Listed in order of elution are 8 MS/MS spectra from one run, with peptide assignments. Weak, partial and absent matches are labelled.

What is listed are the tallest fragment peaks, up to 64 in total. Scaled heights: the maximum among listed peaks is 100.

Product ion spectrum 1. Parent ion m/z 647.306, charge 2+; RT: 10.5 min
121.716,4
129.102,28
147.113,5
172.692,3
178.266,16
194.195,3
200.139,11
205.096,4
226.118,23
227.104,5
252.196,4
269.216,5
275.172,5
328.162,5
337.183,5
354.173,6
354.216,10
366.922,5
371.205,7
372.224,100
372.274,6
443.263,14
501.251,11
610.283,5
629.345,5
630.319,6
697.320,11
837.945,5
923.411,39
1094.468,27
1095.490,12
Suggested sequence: AKGNPESSFNDK (prob. 90%)
Cleavages seen: 5 of 11 | Protein's organism: Mus musculus
Peaks accounted for:
121.716,4 unknown
129.102,28 y1-H2O
147.113,5 y1
172.692,3 unknown
178.266,16 unknown
194.195,3 unknown
200.139,11 b2
205.096,4 unknown
226.118,23 unknown
227.104,5 unknown
252.196,4 unknown
269.216,5 unknown
275.172,5 unknown
328.162,5 unknown
337.183,5 unknown
354.173,6 b4-NH3
354.216,10 unknown
366.922,5 unknown
371.205,7 b4
372.224,100 unknown
372.274,6 unknown
443.263,14 unknown
501.251,11 unknown
610.283,5 y5
629.345,5 unknown
630.319,6 unknown
697.320,11 y6
837.945,5 unknown
923.411,39 y8
1094.468,27 y10
1095.490,12 unknown

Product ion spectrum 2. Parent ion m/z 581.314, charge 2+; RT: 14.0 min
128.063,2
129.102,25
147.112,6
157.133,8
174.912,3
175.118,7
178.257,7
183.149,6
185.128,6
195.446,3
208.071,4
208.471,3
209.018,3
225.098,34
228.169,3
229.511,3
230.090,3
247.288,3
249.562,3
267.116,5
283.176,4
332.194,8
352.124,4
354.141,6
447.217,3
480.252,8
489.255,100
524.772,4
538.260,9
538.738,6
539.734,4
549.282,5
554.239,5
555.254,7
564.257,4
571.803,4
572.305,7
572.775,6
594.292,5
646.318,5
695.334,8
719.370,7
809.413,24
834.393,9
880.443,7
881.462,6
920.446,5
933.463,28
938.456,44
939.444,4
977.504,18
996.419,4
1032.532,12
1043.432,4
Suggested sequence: LAPGKTFDGQK (prob. 99%)
Cleavages seen: 8 of 10 | Protein's organism: Mus musculus
Peaks accounted for:
128.063,2 unknown
129.102,25 y1-H2O
147.112,6 y1
157.133,8 a2
174.912,3 unknown
175.118,7 unknown
178.257,7 unknown
183.149,6 unknown
185.128,6 b2
195.446,3 unknown
208.071,4 unknown
208.471,3 unknown
209.018,3 unknown
225.098,34 unknown
228.169,3 unknown
229.511,3 unknown
230.090,3 unknown
247.288,3 unknown
249.562,3 unknown
267.116,5 unknown
283.176,4 int PGK
332.194,8 y3
352.124,4 unknown
354.141,6 unknown
447.217,3 y4
480.252,8 y9-H2O++
489.255,100 y9++
524.772,4 y10++
538.260,9 unknown
538.738,6 unknown
539.734,4 unknown
549.282,5 unknown
554.239,5 unknown
555.254,7 unknown
564.257,4 unknown
571.803,4 unknown
572.305,7 precursor-H2O++
572.775,6 unknown
594.292,5 y5
646.318,5 int PGKTFD
695.334,8 y6
719.370,7 unknown
809.413,24 unknown
834.393,9 unknown
880.443,7 y8
881.462,6 unknown
920.446,5 unknown
933.463,28 unknown
938.456,44 unknown
939.444,4 unknown
977.504,18 y9
996.419,4 unknown
1032.532,12 unknown
1043.432,4 unknown

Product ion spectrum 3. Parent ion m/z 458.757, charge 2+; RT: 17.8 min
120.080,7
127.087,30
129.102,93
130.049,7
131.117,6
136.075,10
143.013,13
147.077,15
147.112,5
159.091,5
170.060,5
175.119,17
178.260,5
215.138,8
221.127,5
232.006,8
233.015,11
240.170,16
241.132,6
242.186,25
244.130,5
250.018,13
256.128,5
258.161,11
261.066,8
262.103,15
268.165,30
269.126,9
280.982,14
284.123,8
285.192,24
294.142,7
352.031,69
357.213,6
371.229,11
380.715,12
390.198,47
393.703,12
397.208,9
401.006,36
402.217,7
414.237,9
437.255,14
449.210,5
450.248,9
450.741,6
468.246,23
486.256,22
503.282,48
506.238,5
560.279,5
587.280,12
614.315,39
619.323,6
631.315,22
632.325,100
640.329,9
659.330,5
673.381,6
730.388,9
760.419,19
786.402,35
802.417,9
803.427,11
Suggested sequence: KDIQEGVK (prob. 60%)
Peaks accounted for:
120.080,7 unknown
127.087,30 unknown
129.102,93 y1-H2O
130.049,7 unknown
131.117,6 unknown
136.075,10 unknown
143.013,13 unknown
147.077,15 unknown
147.112,5 y1
159.091,5 unknown
170.060,5 unknown
175.119,17 unknown
178.260,5 unknown
215.138,8 unknown
221.127,5 unknown
232.006,8 unknown
233.015,11 unknown
240.170,16 unknown
241.132,6 unknown
242.186,25 unknown
244.130,5 b2
250.018,13 unknown
256.128,5 unknown
258.161,11 unknown
261.066,8 unknown
262.103,15 unknown
268.165,30 unknown
269.126,9 unknown
280.982,14 unknown
284.123,8 unknown
285.192,24 y3-H2O
294.142,7 unknown
352.031,69 unknown
357.213,6 b3
371.229,11 unknown
380.715,12 unknown
390.198,47 unknown
393.703,12 unknown
397.208,9 unknown
401.006,36 unknown
402.217,7 unknown
414.237,9 y4-H2O
437.255,14 unknown
449.210,5 unknown
450.248,9 precursor-NH3++
450.741,6 unknown
468.246,23 b4-NH3
486.256,22 unknown
503.282,48 unknown
506.238,5 unknown
560.279,5 unknown
587.280,12 unknown
614.315,39 b5
619.323,6 unknown
631.315,22 unknown
632.325,100 unknown
640.329,9 unknown
659.330,5 unknown
673.381,6 y6
730.388,9 unknown
760.419,19 unknown
786.402,35 unknown
802.417,9 unknown
803.427,11 unknown

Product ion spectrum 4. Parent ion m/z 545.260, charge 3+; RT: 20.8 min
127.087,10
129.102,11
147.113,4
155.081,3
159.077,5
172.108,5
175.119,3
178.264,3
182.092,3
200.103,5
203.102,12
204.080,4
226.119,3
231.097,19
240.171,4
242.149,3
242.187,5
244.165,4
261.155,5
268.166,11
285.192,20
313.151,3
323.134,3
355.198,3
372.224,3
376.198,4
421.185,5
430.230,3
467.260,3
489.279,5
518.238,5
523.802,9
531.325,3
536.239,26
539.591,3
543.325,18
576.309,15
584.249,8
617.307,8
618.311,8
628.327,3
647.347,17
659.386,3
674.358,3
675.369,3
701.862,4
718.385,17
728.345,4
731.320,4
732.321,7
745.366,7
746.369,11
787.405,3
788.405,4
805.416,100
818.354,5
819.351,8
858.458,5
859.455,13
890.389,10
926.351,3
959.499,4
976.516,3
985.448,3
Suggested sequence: C(cam)AFSHEGSVQLDRK (prob. 90%)
Cleavages seen: 5 of 13
Peaks accounted for:
127.087,10 unknown
129.102,11 y1-H2O
147.113,4 y1
155.081,3 unknown
159.077,5 unknown
172.108,5 unknown
175.119,3 unknown
178.264,3 unknown
182.092,3 unknown
200.103,5 unknown
203.102,12 unknown
204.080,4 a2
226.119,3 unknown
231.097,19 unknown
240.171,4 unknown
242.149,3 unknown
242.187,5 unknown
244.165,4 unknown
261.155,5 unknown
268.166,11 unknown
285.192,20 unknown
313.151,3 unknown
323.134,3 unknown
355.198,3 unknown
372.224,3 unknown
376.198,4 unknown
421.185,5 unknown
430.230,3 unknown
467.260,3 unknown
489.279,5 unknown
518.238,5 unknown
523.802,9 unknown
531.325,3 y4
536.239,26 unknown
539.591,3 precursor-NH3+++
543.325,18 unknown
576.309,15 unknown
584.249,8 unknown
617.307,8 unknown
618.311,8 unknown
628.327,3 y11++
647.347,17 unknown
659.386,3 y5
674.358,3 unknown
675.369,3 unknown
701.862,4 y12++
718.385,17 unknown
728.345,4 unknown
731.320,4 unknown
732.321,7 unknown
745.366,7 unknown
746.369,11 unknown
787.405,3 unknown
788.405,4 unknown
805.416,100 unknown
818.354,5 unknown
819.351,8 unknown
858.458,5 unknown
859.455,13 unknown
890.389,10 unknown
926.351,3 unknown
959.499,4 unknown
976.516,3 unknown
985.448,3 unknown
Probable co-eluting peptide: QAASFYC(cam)NK (2+, m/z 544.74): b2 200.10, y2 261.16, y3 421.19, y4 584.25, y5 731.32, y6 818.35

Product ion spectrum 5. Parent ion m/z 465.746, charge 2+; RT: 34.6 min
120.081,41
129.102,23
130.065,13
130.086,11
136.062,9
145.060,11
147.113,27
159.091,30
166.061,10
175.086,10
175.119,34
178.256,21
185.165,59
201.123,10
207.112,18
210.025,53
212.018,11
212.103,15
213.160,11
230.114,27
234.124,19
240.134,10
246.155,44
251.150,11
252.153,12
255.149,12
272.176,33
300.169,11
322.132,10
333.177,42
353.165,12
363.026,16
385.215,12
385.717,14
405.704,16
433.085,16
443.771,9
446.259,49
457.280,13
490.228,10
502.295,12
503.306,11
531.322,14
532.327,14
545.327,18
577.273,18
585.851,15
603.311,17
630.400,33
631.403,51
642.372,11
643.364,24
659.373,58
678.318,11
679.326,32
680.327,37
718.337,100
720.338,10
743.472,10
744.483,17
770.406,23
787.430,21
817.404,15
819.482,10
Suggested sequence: LVDIEDAR (prob. 99%)
Cleavages seen: 6 of 7 | Protein's organism: Mus musculus
Peaks accounted for:
120.081,41 unknown
129.102,23 unknown
130.065,13 unknown
130.086,11 unknown
136.062,9 unknown
145.060,11 unknown
147.113,27 unknown
159.091,30 unknown
166.061,10 unknown
175.086,10 unknown
175.119,34 y1
178.256,21 unknown
185.165,59 a2
201.123,10 unknown
207.112,18 unknown
210.025,53 unknown
212.018,11 unknown
212.103,15 unknown
213.160,11 b2
230.114,27 unknown
234.124,19 unknown
240.134,10 unknown
246.155,44 y2
251.150,11 unknown
252.153,12 unknown
255.149,12 unknown
272.176,33 unknown
300.169,11 unknown
322.132,10 unknown
333.177,42 unknown
353.165,12 unknown
363.026,16 unknown
385.215,12 unknown
385.717,14 unknown
405.704,16 unknown
433.085,16 unknown
443.771,9 unknown
446.259,49 unknown
457.280,13 unknown
490.228,10 y4
502.295,12 unknown
503.306,11 unknown
531.322,14 unknown
532.327,14 unknown
545.327,18 unknown
577.273,18 unknown
585.851,15 unknown
603.311,17 y5
630.400,33 unknown
631.403,51 unknown
642.372,11 unknown
643.364,24 unknown
659.373,58 unknown
678.318,11 unknown
679.326,32 unknown
680.327,37 unknown
718.337,100 y6
720.338,10 unknown
743.472,10 unknown
744.483,17 unknown
770.406,23 unknown
787.430,21 unknown
817.404,15 y7
819.482,10 unknown

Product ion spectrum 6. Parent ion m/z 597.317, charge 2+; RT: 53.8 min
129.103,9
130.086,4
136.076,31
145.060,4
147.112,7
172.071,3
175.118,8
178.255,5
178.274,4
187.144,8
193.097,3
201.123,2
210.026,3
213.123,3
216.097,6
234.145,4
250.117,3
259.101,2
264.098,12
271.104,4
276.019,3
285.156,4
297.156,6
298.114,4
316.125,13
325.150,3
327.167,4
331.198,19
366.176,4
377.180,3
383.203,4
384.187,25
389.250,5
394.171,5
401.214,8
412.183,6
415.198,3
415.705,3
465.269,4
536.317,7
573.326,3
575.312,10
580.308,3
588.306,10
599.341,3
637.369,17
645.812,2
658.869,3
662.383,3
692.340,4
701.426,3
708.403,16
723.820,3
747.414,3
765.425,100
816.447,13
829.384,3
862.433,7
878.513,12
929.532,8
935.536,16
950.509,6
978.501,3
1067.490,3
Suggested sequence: SGNGLGATFTLR (prob. 99%)
Cleavages seen: 9 of 11 | Protein's organism: Mus musculus
Peaks accounted for:
129.103,9 unknown
130.086,4 unknown
136.076,31 unknown
145.060,4 b2
147.112,7 unknown
172.071,3 int GN
175.118,8 y1
178.255,5 unknown
178.274,4 unknown
187.144,8 unknown
193.097,3 unknown
201.123,2 unknown
210.026,3 unknown
213.123,3 unknown
216.097,6 unknown
234.145,4 unknown
250.117,3 unknown
259.101,2 b3
264.098,12 unknown
271.104,4 unknown
276.019,3 unknown
285.156,4 int NGL
297.156,6 unknown
298.114,4 b4-H2O
316.125,13 b4
325.150,3 unknown
327.167,4 unknown
331.198,19 unknown
366.176,4 unknown
377.180,3 int GATF
383.203,4 unknown
384.187,25 unknown
389.250,5 y3
394.171,5 unknown
401.214,8 unknown
412.183,6 b5-NH3
415.198,3 unknown
415.705,3 unknown
465.269,4 unknown
536.317,7 y4
573.326,3 unknown
575.312,10 unknown
580.308,3 unknown
588.306,10 precursor-H2O++
599.341,3 unknown
637.369,17 y5
645.812,2 unknown
658.869,3 unknown
662.383,3 unknown
692.340,4 unknown
701.426,3 unknown
708.403,16 y6
723.820,3 unknown
747.414,3 y7-H2O
765.425,100 y7
816.447,13 unknown
829.384,3 unknown
862.433,7 unknown
878.513,12 y8
929.532,8 unknown
935.536,16 y9
950.509,6 unknown
978.501,3 unknown
1067.490,3 unknown

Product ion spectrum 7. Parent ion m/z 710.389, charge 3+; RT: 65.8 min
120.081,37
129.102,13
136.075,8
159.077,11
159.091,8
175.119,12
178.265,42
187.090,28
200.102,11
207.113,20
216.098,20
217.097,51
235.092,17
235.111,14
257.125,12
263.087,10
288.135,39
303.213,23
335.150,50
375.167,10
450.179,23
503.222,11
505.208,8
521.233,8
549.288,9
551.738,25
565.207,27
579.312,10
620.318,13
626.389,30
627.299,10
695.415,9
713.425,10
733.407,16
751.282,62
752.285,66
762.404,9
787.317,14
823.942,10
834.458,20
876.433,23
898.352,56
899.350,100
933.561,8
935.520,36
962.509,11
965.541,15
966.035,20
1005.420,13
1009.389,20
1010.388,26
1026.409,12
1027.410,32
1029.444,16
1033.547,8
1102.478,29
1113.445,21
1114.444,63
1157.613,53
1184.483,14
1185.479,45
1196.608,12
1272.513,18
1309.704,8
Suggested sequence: AQGLISHIIYAQTLAMDKR (prob. 90%)
Cleavages seen: 13 of 18 | Protein's organism: Mus musculus
Peaks accounted for:
120.081,37 unknown
129.102,13 unknown
136.075,8 imm(Y)
159.077,11 unknown
159.091,8 unknown
175.119,12 y1
178.265,42 unknown
187.090,28 unknown
200.102,11 b2
207.113,20 unknown
216.098,20 unknown
217.097,51 unknown
235.092,17 unknown
235.111,14 unknown
257.125,12 b3
263.087,10 unknown
288.135,39 unknown
303.213,23 y2
335.150,50 unknown
375.167,10 unknown
450.179,23 unknown
503.222,11 unknown
505.208,8 unknown
521.233,8 unknown
549.288,9 y4
551.738,25 unknown
565.207,27 unknown
579.312,10 unknown
620.318,13 y5
626.389,30 unknown
627.299,10 unknown
695.415,9 unknown
713.425,10 unknown
733.407,16 y6
751.282,62 unknown
752.285,66 unknown
762.404,9 unknown
787.317,14 unknown
823.942,10 y14++
834.458,20 y7
876.433,23 unknown
898.352,56 unknown
899.350,100 unknown
933.561,8 b9
935.520,36 unknown
962.509,11 y8
965.541,15 y17++
966.035,20 y17++ iso1
1005.420,13 unknown
1009.389,20 unknown
1010.388,26 unknown
1026.409,12 unknown
1027.410,32 unknown
1029.444,16 unknown
1033.547,8 y9
1102.478,29 unknown
1113.445,21 unknown
1114.444,63 unknown
1157.613,53 unknown
1184.483,14 unknown
1185.479,45 unknown
1196.608,12 y10
1272.513,18 unknown
1309.704,8 y11
Probable co-eluting peptide: FSASQFWDDC(cam)R (2+, m/z 709.79): y2 335.15, y3 450.18, b5 521.23, y4 565.21, y5 751.28, y6 898.35, y7 1026.41, y8 1113.45, y9 1184.48

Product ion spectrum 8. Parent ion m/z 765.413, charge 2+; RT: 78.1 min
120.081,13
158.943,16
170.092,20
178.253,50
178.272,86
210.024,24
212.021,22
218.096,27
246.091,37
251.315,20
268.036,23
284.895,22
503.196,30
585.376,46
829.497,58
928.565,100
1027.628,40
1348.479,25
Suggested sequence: NMEQVVMIPSLLR (prob. 90%)
Cleavages seen: 5 of 12 | Protein's organism: Mus musculus
Peaks accounted for:
120.081,13 unknown
158.943,16 unknown
170.092,20 unknown
178.253,50 unknown
178.272,86 unknown
210.024,24 unknown
212.021,22 unknown
218.096,27 a2
246.091,37 b2
251.315,20 unknown
268.036,23 unknown
284.895,22 unknown
503.196,30 b4
585.376,46 y5
829.497,58 y7
928.565,100 y8
1027.628,40 y9
1348.479,25 unknown

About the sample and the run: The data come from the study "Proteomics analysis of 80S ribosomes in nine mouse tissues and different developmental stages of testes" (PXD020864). The biological material was derived from Mus musculus. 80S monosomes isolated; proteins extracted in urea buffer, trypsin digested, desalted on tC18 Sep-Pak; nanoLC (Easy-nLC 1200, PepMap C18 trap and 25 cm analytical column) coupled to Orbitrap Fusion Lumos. Conditions of this sample: material: liver; time: adult; extract: 80S ribosome (monosome) proteins. The enzyme used for digestion was trypsin. Measured on Orbitrap Fusion Lumos (HCD).